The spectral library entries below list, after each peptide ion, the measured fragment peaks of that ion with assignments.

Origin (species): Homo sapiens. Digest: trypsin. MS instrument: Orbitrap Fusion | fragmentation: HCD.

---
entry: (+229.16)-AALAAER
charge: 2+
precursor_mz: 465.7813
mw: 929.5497
ions:
- [102.05, 68, "immonium E"]
- [110.07, 72]
- [112.09, 75, "immonium R-17"]
- [116.07, 52]
- [136.08, 44]
- [158.09, 142, "y1-17"]
- [173.46, 112]
- [175.12, 813, "y1"]
- [201.09, 48, "int(AE)"]
- [230.17, 368, "cleaved tag"]
- [248.18, 124]
- [262.15, 141]
- [269.12, 111]
- [273.21, 79, "a1"]
- [287.13, 94, "y2-17"]
- [301.21, 157, "b1"]
- [304.16, 44, "y2"]
- [340.16, 43]
- [343.25, 43]
- [358.17, 77, "y3-17"]
- [372.24, 220, "b2"]
- [376.28, 91]
- [446.24, 62, "y4"]
- [456.78, 63, "p-18^2"]
- [457.33, 42, "a3"]
- [473.33, 63]
- [485.33, 391, "b3"]
- [539.34, 76]
- [556.37, 690, "b4"]
- [559.32, 60, "y5"]
- [627.40, 545, "b5"]
- [630.36, 211, "y6"]
- [669.38, 88]
- [701.40, 207]
- [728.45, 119, "a6"]
- [755.40, 62]
- [756.45, 343, "b6"]
- [772.43, 646]
- [773.43, 1000]
- [775.44, 418]
Posterior probability: 99%

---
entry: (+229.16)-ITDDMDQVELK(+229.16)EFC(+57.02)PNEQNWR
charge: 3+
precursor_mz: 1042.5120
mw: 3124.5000
ions:
- [173.45, 374]
- [173.46, 176]
- [175.12, 318, "y1"]
- [230.17, 1000, "cleaved tag"]
- [248.18, 131]
- [315.26, 371, "a1"]
- [343.25, 612, "b1"]
- [444.30, 199, "b2"]
- [559.33, 325, "b3"]
- [572.36, 149]
- [603.30, 162, "y4"]
- [673.41, 131]
- [674.36, 350, "b4"]
- [701.40, 534]
- [873.97, 180, "b11^2"]
- [920.42, 511, "b6"]
- [925.46, 188, "y12^2"]
- [938.49, 271, "b12^2"]
- [943.44, 363, "y7"]
- [1012.03, 149, "b13^2"]
- [1033.52, 377]
- [1036.84, 269, "p-17^3"]
- [1048.48, 212, "b7"]
- [1092.05, 228, "b14^2"]
- [1103.57, 234]
- [1104.05, 285]
- [1226.58, 181, "y17^2"]
- [1250.54, 232, "y9"]
- [1276.58, 220, "b9"]
- [1284.09, 166, "y18^2"]
- [1379.58, 255, "y10"]
- [1382.65, 410]
- [1383.65, 765]
- [1392.63, 270]
- [1449.17, 174]
- [1484.69, 382]
- [1512.68, 139]
- [1740.79, 154]
- [1741.80, 250]
- [1926.93, 226]
Posterior probability: 99%

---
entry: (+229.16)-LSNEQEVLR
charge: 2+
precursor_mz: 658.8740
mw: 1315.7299
ions:
- [149.54, 93]
- [149.54, 96]
- [149.55, 223]
- [158.09, 96, "y1-17"]
- [173.46, 160]
- [175.12, 782, "y1"]
- [212.04, 185]
- [230.17, 619, "cleaved tag"]
- [248.18, 127]
- [271.18, 244, "y2-17"]
- [330.23, 103]
- [343.25, 96, "b1"]
- [358.23, 269]
- [376.28, 86]
- [487.27, 157]
- [602.30, 674]
- [626.37, 107]
- [644.37, 89, "y5"]
- [649.86, 215, "p-18^2"]
- [650.36, 412, "p-17^2"]
- [715.45, 889]
- [730.36, 137]
- [776.45, 100]
- [799.38, 203]
- [817.39, 376]
- [830.47, 233]
- [888.46, 92]
- [898.45, 109]
- [916.46, 648]
- [930.47, 169, "b6"]
- [959.52, 311]
- [974.49, 98, "y8"]
- [1029.54, 595, "b7"]
- [1087.57, 261]
- [1141.59, 86]
- [1142.62, 305, "b8"]
- [1144.60, 122]
- [1158.61, 497]
- [1159.61, 1000]
- [1162.62, 872]
Posterior probability: 99%

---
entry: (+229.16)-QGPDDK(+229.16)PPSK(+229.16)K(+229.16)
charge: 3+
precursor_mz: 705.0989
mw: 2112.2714
ions:
- [155.13, 65]
- [173.46, 150]
- [230.17, 396, "cleaved tag"]
- [330.23, 88, "a1"]
- [358.23, 217, "b1"]
- [376.28, 78, "y1"]
- [415.25, 95, "b2"]
- [457.98, 72]
- [458.31, 86]
- [496.32, 56]
- [507.84, 231, "y5^2"]
- [550.31, 203, "b6^2"]
- [586.36, 58]
- [627.33, 328, "b4"]
- [653.06, 75]
- [672.90, 89]
- [684.70, 190]
- [685.97, 125]
- [686.47, 981, "y6^2"]
- [699.09, 92, "p-18^3"]
- [699.43, 231, "p-17^3"]
- [742.36, 709, "b5"]
- [743.48, 74]
- [743.98, 329, "y7^2"]
- [850.02, 117, "y9^2"]
- [869.51, 68, "b10^2"]
- [878.53, 420, "y10^2"]
- [917.62, 117, "y4"]
- [934.05, 79]
- [942.57, 174]
- [969.57, 72]
- [970.07, 171]
- [978.08, 434]
- [978.58, 1000]
- [1014.67, 332, "y5"]
- [1099.61, 124, "b6"]
- [1214.80, 59]
- [1215.81, 76]
- [1217.81, 83]
- [1805.04, 53]
Posterior probability: 99%

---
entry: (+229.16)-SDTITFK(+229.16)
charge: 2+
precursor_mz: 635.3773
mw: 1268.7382
ions:
- [173.15, 48]
- [173.46, 345]
- [175.12, 90]
- [230.17, 678, "cleaved tag"]
- [289.21, 68, "a1"]
- [317.20, 110, "b1"]
- [360.24, 48]
- [376.28, 290, "y1"]
- [432.23, 652, "b2"]
- [489.25, 52]
- [523.34, 238, "y2"]
- [533.28, 328, "b3"]
- [554.34, 77]
- [613.36, 234]
- [618.37, 132, "a4"]
- [623.18, 59]
- [623.38, 53]
- [624.39, 473, "y3"]
- [626.37, 295, "p-18^2"]
- [646.36, 322, "b4"]
- [729.39, 55, "b5-18"]
- [737.48, 161, "y4"]
- [744.92, 120]
- [747.41, 240, "b5"]
- [838.52, 493, "y5"]
- [865.47, 56]
- [865.97, 122]
- [866.49, 116, "a6"]
- [873.98, 153]
- [874.48, 271]
- [894.48, 155, "b6"]
- [912.49, 98]
- [953.55, 146, "y6"]
- [1040.58, 295]
- [1095.61, 102]
- [1097.62, 81]
- [1111.62, 473]
- [1112.62, 934]
- [1113.62, 934]
- [1115.63, 1000]
Posterior probability: 99%